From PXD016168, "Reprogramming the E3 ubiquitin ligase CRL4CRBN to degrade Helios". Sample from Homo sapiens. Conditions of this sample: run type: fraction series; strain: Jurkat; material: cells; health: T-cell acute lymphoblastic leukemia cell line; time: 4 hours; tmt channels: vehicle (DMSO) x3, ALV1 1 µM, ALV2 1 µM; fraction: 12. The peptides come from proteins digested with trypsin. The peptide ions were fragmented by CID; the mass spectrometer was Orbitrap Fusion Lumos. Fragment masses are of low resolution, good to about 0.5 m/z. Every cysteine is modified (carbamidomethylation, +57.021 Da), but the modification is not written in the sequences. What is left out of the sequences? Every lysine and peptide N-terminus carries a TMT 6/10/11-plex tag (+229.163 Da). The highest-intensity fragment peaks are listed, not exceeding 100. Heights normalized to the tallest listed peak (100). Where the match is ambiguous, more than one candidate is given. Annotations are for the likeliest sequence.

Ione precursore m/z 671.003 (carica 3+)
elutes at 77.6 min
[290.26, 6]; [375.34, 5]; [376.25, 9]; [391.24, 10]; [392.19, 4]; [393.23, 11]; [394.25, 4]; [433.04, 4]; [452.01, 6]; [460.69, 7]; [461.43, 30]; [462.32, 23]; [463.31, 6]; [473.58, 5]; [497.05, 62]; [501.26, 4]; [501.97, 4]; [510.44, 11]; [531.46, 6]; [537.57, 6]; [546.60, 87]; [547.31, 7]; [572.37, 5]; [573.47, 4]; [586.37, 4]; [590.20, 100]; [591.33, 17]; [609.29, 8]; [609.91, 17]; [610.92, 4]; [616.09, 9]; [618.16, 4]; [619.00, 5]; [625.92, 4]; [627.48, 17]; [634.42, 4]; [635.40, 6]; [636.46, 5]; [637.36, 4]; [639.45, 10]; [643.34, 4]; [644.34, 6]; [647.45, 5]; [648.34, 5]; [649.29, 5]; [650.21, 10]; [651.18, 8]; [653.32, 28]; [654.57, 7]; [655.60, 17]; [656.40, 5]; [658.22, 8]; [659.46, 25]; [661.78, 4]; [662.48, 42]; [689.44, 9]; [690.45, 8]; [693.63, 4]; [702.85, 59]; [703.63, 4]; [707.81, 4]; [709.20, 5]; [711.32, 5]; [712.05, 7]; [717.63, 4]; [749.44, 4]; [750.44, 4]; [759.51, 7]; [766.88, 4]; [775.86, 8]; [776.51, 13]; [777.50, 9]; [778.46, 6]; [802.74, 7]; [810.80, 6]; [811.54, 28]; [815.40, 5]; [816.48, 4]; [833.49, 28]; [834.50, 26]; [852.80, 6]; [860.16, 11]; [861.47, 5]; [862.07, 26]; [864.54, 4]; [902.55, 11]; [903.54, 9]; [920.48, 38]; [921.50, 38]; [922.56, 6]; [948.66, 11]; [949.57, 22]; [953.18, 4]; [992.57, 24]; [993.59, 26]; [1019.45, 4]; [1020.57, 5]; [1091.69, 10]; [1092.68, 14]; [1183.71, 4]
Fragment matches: y2 +DR (290.26) | y3 +T (391.24) | y4 +A (462.32) | y6 +VQ (689.44) | y7 +S (776.51) | y8 +G (833.49) | y9 +S (920.48) | y10(2+) +V (510.44) | b4 (749.44) | b5 +N(+0.98) (864.54) | b6 +G (921.50) | b7 +A (992.57) | b7(2+) (497.05) | b8 +V (1091.69) | b8(2+) (546.60) | b15(2+) (861.47) | y5-H2O (572.37) | y9-H2O (902.55) | b9(2+) or y5 (590.20) | y3 M+1 (392.19) | y4 M+1 (463.31) | b6 M+1 (922.56)
Peptide call: QDYLN(+0.98)GAVSGSVQATDR
Est. probability: 0.85
Modified residues: deamidation on N5
Monoisotopic mass: 2009.9857 Da
Bond coverage: 11 of 16
Taxon: Homo sapiens
Observed mass: 2009.987 Da
Order not shown by the fragments: Q1-L4, V12-Q13, D16-R17